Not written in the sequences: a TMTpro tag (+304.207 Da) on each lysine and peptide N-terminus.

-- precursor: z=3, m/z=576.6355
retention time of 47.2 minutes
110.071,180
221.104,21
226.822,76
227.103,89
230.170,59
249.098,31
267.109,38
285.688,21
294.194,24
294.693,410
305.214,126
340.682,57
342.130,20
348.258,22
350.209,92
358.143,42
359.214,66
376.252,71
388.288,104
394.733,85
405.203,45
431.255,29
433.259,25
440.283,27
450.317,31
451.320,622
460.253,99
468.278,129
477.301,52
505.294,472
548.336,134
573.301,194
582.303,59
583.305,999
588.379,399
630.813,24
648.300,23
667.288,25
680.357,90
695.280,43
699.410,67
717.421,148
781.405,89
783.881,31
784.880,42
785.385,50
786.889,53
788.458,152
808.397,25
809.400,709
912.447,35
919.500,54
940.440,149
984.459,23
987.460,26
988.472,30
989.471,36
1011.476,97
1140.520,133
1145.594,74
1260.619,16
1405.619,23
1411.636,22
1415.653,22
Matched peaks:
m/z 451.320: y1
m/z 588.379: y2
m/z 294.693: y2^2+
m/z 717.421: y3
m/z 359.214: y3^2+
m/z 788.458: y4
m/z 394.733: y4^2+
m/z 919.500: y5
m/z 460.253: y5^2+
m/z 1145.594: y7
m/z 573.301: y7^2+
m/z 1260.619: y8
m/z 630.813: y8^2+
m/z 468.278: b1
m/z 583.305: b2
m/z 680.357: b3
m/z 809.400: b4
m/z 940.440: b5
m/z 1011.476: b6
m/z 1140.520: b7
m/z 699.410: y3-H2O
m/z 350.209: y3-H2O^2+
m/z 440.283: a1
m/z 781.405: a4
m/z 912.447: a5
m/z 227.103: PE internal
m/z 249.098: EH-H2O internal
m/z 267.109: EH internal
m/z 342.130: DPE internal
m/z 358.143: PEM internal
m/z 695.280: PEMAEH internal
m/z 110.071: immonium H
m/z 305.214: whole tag
Plausible peptides: {"YDPEMAEHK": "very high"}
PTMs: only the fixed ones | Calculated mass: 1726.8846 Da | Mass error: +0.1 ppm | Cleavages seen: 8 of 8 | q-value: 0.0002 | Protein: NADH dehydrogenase I chain G (nuoG, Q6MIR8) | Order not shown by the fragments: none

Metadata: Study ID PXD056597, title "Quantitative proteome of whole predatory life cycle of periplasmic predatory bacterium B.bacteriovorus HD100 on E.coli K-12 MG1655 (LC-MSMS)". The sample originates from Bdellovibrio bacteriovorus HD100. Recorded for this sample: strain: HD100 and K-12 MG1655; material: cell pellet; genotype: wild type; medium: Ca/HEPES buffer. Digested with trypsin. Instrument: Orbitrap Fusion Lumos.